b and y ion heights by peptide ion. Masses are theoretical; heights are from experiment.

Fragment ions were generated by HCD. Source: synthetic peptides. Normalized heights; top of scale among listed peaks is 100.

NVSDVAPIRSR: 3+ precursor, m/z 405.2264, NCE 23
175.1190 1 y1
214.1186 6 b2
301.1506 1 b3
314.6981 2 y5^2+
350.2166 4 y6^2+
399.7509 8 y7^2+
416.1776 1 b4
457.2643 6 y8^2+
500.7803 100 y9^2+
550.3146 3 y10^2+
628.3889 1 y5

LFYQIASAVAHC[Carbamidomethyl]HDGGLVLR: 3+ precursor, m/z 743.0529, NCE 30
175.1190 22 y1
261.1598 100 b2
582.2905 23 y10^2+
614.3984 18 y6
617.8091 7 y11^2+
667.3433 8 y12^2+
702.8619 8 y13^2+
746.3779 29 y14^2+
781.8964 95 y15^2+
838.4385 79 y16^2+
866.4843 8 y8
894.4720 20 b8
902.4678 10 y17^2+
983.9995 29 y18^2+
1026.5149 23 y9
1163.5739 17 y10
1234.6110 10 y11

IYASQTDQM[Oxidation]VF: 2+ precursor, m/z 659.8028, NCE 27
166.0863 100 y1
265.1547 33 y2
277.1547 64 b2
348.1918 23 b3
412.1901 11 y3
540.2487 7 y4
563.2824 18 b5
664.3301 9 b6
756.3232 8 y6
779.3570 20 b7
907.4156 56 b8
1054.4509 44 b9
1153.5194 20 b10

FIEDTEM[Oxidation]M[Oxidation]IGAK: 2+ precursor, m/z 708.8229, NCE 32
147.1128 24 y1
218.1499 10 y2
261.1598 86 b2
275.1714 61 y3
388.2554 24 y4
390.2024 10 b3
456.7119 5 y8^2+
505.2293 9 b4
514.2253 3 y9^2+
535.2908 21 y5
682.3262 31 y6
811.3688 22 y7
882.3550 5 b7
912.4165 33 y8
1027.4435 52 y9
1156.4861 100 y10
1269.5701 4 y11

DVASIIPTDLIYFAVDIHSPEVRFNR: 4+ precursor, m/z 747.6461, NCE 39
175.1190 52 y1
215.1026 28 b2
286.1397 30 b3
289.1619 6 y2
346.2036 6 y5^2+
373.1718 5 b4
381.2002 6 y9^3+
436.2303 13 y3
459.2512 9 y7^2+
486.2558 9 b5
502.7672 12 y8^2+
571.2967 23 y9^2+
627.8387 100 y10^2+
685.3522 25 y11^2+
691.3998 12 y5
734.8864 15 y12^2+
770.4050 38 y13^2+
843.9391 31 y14^2+
900.4742 29 b24^3+
901.4816 11 y23^3+
917.4952 25 y7
925.4708 48 y15^2+
982.0129 17 y16^2+
1004.5272 13 y8
1038.5549 13 y17^2+
1096.0684 10 y18^2+
1146.5922 8 y19^2+
1254.6702 5 y10

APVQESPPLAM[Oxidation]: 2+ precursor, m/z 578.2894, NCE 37
166.0532 100 y1
169.0972 7 b2
237.0903 46 y2
268.1656 4 b3
350.1744 1 y3
396.2242 5 b4
447.2272 4 y4
525.2667 6 b5
544.2800 6 y5
612.2988 30 b6
709.3515 8 b7
806.4043 2 b8
919.4883 4 b9
990.5255 2 b10

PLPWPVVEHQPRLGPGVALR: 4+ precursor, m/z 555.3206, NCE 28
175.1190 3 y1
211.1441 33 b2
308.1969 1 b3
434.2581 2 y12^3+
494.2762 1 b4
510.2951 3 y14^3+
518.3247 11 y10^2+
543.3179 2 y15^3+
575.6688 79 y16^3+
582.3540 5 y11^2+
637.6953 17 y17^3+
650.8835 9 y12^2+
670.0461 79 y18^3+
707.7408 6 y19^3+
715.4048 7 y13^2+
764.9390 11 y14^2+
814.4732 6 y15^2+
862.9996 100 y16^2+
956.0392 2 y17^2+

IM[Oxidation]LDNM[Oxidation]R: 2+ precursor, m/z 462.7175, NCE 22
175.1190 2 y1
261.1267 36 b2
322.1544 1 y2
332.6578 1 y5^2+
374.2108 3 b3
406.1755 32 y6^2+
436.1973 8 y3
489.2378 2 b4
551.2242 21 y4
664.3083 100 y5
750.3161 1 b6
811.3437 22 y6

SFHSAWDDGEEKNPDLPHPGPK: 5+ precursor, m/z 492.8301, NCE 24
147.1128 47 y1
199.6235 13 y4^2+
244.1656 13 y2
265.6215 7 b5^2+
268.1530 6 y5^2+
301.1870 7 y3
316.6794 48 y6^2+
319.8433 13 y9^3+
358.6612 36 b6^2+
372.1666 17 b3
373.2214 28 y7^2+
398.2398 67 y4
416.1747 13 b7^2+
443.5701 13 y12^3+
459.1987 14 b4
479.2613 54 y9^2+
486.5843 25 y13^3+
505.5914 38 y14^3+
530.2358 29 b5
535.2987 12 y5
543.9338 26 y15^3+
582.2761 43 y16^3+
600.3302 11 y11^2+
632.3515 100 y6
664.8515 12 y12^2+
745.4355 16 y7
757.8835 13 y14^2+

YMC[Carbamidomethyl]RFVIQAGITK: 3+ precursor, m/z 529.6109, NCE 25
147.1128 4 y1
248.1605 8 y2
295.1111 7 b2
306.1251 1 b4^2+
309.1845 3 y6^2+
361.2445 2 y3
365.7265 7 y7^2+
379.6593 6 b5^2+
418.2660 10 y4
429.1935 15 b6^2+
455.1417 1 b3
485.7355 6 b7^2+
489.3031 23 y5
549.7648 4 b8^2+
566.8455 4 y10^2+
585.2833 2 b9^2+
611.2429 2 b4
617.3617 35 y6
646.8608 100 y11^2+
712.3810 50 y12^2+
730.4457 28 y7
758.3113 8 b5
829.5142 2 y8
857.3797 27 b6
970.4637 8 b7
1226.5809 1 b10

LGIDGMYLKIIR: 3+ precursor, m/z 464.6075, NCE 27
171.1128 11 b2
175.1190 4 y1
265.1947 1 y4^2+
284.1969 1 b3
288.2030 3 y2
399.2238 1 b4
401.2871 5 y3
403.2683 5 y6^2+
456.2453 1 b5
468.7886 3 y7^2+
497.2993 27 y8^2+
529.3820 8 y4
554.8128 53 y9^2+
611.3549 26 y10^2+
639.8655 100 y11^2+
642.4661 9 y5
750.3491 1 b7
805.5294 11 y6
936.5699 2 y7
991.5281 1 b9
993.5914 4 y8
1104.6122 1 b10
1108.6183 8 y9

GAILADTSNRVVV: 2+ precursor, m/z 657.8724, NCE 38
118.0863 6 y1
129.0659 7 b2
217.1547 9 y2
242.1499 100 b3
355.2340 16 b4
426.2711 4 b5
472.3242 4 y4
500.2645 1 b10^2+
586.3671 5 y5
642.3457 1 b7
774.4468 40 y7
843.4207 6 b9
889.4738 40 y8
960.5109 53 y9
999.5218 10 b10
1073.5950 24 y10
1098.5902 5 b11
1186.6790 1 y11

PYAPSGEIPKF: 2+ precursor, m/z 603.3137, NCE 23
166.0863 2 y1
261.1234 60 b2
294.1812 4 y2
332.1605 80 b3
391.2340 41 y3
429.2133 1 b4
437.7371 8 y8^2+
473.2556 11 y9^2+
504.3181 6 y4
516.2453 1 b5
520.7742 2 b10^2+
554.7873 1 y10^2+
573.2667 1 b6
633.3607 1 y5
690.3821 3 y6
702.3093 10 b7
777.4141 3 y7
815.3934 42 b8
874.4669 100 y8
912.4462 3 b9
945.5040 72 y9
1040.5411 1 b10
1108.5674 17 y10

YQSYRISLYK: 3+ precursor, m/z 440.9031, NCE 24
147.1128 5 y1
292.1292 12 b2
310.1761 4 y2
349.6665 1 b5^2+
390.2423 1 y6^2+
423.2602 1 y3
471.7740 4 y7^2+
506.2665 1 b8^2+
510.2922 1 y4
515.2900 100 y8^2+
579.3193 46 y9^2+
623.3763 1 y5
1011.5258 4 b8